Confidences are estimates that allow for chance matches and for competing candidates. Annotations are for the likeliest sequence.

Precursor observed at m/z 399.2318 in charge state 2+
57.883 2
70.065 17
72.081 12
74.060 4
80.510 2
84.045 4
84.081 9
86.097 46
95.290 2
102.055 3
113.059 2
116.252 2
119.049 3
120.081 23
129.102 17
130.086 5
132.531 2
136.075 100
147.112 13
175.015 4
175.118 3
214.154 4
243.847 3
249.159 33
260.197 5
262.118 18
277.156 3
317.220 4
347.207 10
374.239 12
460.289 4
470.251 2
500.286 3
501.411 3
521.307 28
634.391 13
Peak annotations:
m/z 147.11: y1+ +K
m/z 260.20: y2+ +L
m/z 317.22: y3+ +G
m/z 374.24: y4+ +G
m/z 521.31: y5+ +F
m/z 634.39: y6+ +L
m/z 277.16: b2+ +YL
m/z 129.10: y1-H2O+
m/z 130.09: y1-NH3+
m/z 249.16: a2+
m/z 262.12: FGG internal
m/z 84.08: K-NH3 immonium
m/z 86.10: L/I immonium
m/z 120.08: F immonium
m/z 136.08: Y immonium
Suggested sequence: YLFGGLK (confidence 0.99)
Precursor error: +0.9 ppm
Share of listed intensity explained: 78%
Backbone bonds with an ion: 6 of 6
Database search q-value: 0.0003
Precursor neutral mass: 796.449 Da

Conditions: Source organism: Mytilus edulis. The sample: material: digestive gland mitochondria; extract: phosphoprotein enrichment; treatment: hypoxia-reoxygenation (10 min anoxia, 15 min reoxygenation). Enzyme: trypsin. What were the spectra measured on? Q Exactive.